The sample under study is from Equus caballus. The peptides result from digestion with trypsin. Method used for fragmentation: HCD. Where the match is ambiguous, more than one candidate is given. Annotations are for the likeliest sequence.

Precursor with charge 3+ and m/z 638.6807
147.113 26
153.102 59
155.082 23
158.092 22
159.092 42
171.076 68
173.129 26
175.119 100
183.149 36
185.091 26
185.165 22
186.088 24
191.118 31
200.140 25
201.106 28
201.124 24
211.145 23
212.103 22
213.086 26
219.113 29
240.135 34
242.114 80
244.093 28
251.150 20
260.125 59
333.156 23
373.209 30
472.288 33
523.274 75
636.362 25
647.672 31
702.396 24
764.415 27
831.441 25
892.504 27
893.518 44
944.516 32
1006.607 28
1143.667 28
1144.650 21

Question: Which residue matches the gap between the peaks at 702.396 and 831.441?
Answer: The separation is 129.045, consistent with glutamate (E) at residue mass 129.043.

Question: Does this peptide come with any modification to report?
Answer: Modifications to report: none.

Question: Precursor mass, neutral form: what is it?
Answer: Using (m/z − 1.00728) × 3, the mass is 1913.020 Da.

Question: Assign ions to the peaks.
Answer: 158.092 is y1-NH3, 175.119 is y1, 191.118 is a2, 219.113 is b2, 333.156 is b3, 472.288 is y4, 702.396 is y6, 831.441 is y7, 944.516 is y8, 1143.667 is y10

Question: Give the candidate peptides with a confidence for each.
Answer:
* FANLPNNAKLEMVPISR - 0.99

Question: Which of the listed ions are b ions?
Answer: b2 and b3.

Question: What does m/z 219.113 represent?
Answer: The peak at m/z 219.113 belongs to b2, i.e. the first 2 residues (FA), charge 1+.